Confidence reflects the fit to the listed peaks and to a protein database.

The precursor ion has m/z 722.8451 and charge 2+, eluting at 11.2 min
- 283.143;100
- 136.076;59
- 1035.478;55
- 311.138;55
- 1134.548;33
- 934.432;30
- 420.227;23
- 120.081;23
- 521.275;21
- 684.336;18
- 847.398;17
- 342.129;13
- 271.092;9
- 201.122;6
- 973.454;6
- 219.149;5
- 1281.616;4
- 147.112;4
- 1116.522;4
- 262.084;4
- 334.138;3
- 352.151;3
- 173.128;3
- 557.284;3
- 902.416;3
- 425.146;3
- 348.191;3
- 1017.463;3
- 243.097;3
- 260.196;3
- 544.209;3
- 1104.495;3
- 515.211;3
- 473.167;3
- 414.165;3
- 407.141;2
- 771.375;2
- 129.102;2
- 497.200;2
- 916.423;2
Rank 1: YFVTSYYTC[Carbamidomethyl]LK, probability 99%
Modified residues: carbamidomethylation on C9
Chemical formula: C69H97N13O19S
Error: +0.8 ppm
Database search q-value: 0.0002
Residues the ladder does not order: none
Fragment matches: 120.081: immonium F; 129.102: y1-H2O; 136.076: immonium Y; 147.112: y1; 173.128: internal VT-CO; 201.122: internal VT; 260.196: y2; 262.084: internal TC[Carbamidomethyl]; 283.143: a2; 311.138: b2; 334.138: internal TSY-H2O; 348.191: internal FVT; 352.151: internal TSY; 414.165: internal SYY; 420.227: y3; 425.146: internal YTC[Carbamidomethyl]; 515.211: internal TSYY; 521.275: y4; 684.336: y5; 847.398: y6; 916.423: y7-H2O; 934.432: y7; 1017.463: y8-H2O; 1035.478: y8; 1134.548: y9; 1281.616: y10

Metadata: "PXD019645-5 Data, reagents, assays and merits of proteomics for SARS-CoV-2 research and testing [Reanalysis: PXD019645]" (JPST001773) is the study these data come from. Protease used: trypsin. Acquisition instrument: Orbitrap Fusion Lumos.